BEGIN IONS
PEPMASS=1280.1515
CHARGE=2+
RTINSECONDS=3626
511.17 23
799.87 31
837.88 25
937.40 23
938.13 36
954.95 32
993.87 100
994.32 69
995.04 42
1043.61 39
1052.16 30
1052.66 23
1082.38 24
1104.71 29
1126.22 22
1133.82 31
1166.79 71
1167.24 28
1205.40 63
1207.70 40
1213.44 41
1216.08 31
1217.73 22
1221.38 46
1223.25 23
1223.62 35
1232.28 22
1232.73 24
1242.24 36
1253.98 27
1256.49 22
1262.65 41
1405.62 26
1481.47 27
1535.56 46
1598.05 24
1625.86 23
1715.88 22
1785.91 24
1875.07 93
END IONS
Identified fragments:
y13+ 1535.56
y17++ 937.40
y18++ +L 993.87
y21++ +MVD 1166.79
y22++ +N 1223.62
Candidates:
* INMVDLPLGATEDRVC[Carbamidomethyl]GTIDIEK - low, 60%

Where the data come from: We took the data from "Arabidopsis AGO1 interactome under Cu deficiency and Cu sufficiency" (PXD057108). Biological source: Arabidopsis thaliana. The study searches for proteins interacting with ARGONAUTE 1 (AGO1) in Arabidopsis seedlings grown under copper deficiency or copper sufficiency. Twin-Strep-tagged AGO1 complexes from independent transgenic lines were affinity purified and identified by tandem MS, with a TST-GFP line as a control for nonspecific binding. Seedlings grown 12 days on Cu-sufficient or Cu-deficient plates; TST-AGO1 complexes purified on Strep-Tactin XT; short SDS-PAGE, in-gel trypsin digestion, C18 desalting; nanoLC C18 60 min gradient, Orbitrap Fusion positive DDA Top50 with CID ion-trap MS/MS. Recorded for this sample: strain: Col-0; material: seedlings; time: 12 days growth; extract: Strep-Tactin affinity purification of TST-AGO1 complexes. The digesting enzyme was trypsin. Fragmentation: CID; instrument: Orbitrap Fusion. Fragment masses are of low resolution, good to about 0.5 m/z.